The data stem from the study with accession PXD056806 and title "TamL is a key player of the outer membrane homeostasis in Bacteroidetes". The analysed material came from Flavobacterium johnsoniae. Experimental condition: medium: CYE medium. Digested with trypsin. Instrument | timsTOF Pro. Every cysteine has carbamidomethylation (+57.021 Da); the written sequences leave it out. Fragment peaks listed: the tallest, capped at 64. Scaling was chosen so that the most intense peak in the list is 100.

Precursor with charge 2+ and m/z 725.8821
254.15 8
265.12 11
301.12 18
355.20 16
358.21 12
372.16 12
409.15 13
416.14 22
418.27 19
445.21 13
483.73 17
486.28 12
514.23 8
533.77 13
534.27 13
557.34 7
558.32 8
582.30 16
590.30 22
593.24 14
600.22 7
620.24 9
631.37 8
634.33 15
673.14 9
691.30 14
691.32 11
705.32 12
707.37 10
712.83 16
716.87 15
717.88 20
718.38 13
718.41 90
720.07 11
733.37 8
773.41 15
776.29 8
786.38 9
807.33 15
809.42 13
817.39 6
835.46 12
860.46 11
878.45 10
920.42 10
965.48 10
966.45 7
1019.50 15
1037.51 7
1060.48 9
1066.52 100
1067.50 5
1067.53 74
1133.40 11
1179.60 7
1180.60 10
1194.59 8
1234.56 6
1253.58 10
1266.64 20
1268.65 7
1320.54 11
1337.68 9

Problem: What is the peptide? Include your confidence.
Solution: {"IASITSCSNVTGIK": 0.99}

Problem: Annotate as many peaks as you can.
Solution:
y4: 418.27
y6: 631.37
y7: 718.41
y8: 878.45
y9: 965.48
y10: 1066.52
y10 2+: 533.77
y11: 1179.60
y11 2+: 590.30
y12: 1266.64
y13: 1337.68
b5: 486.28
b7: 733.37
b3-H2O: 254.15
parent-H2O 2+: 716.87
y10 2+ isotope: 534.27
y11 isotope: 1180.60

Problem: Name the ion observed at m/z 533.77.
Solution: m/z 533.77, ion y10 2+, the last 10 residues (TSCSNVTGIK), charge 2+.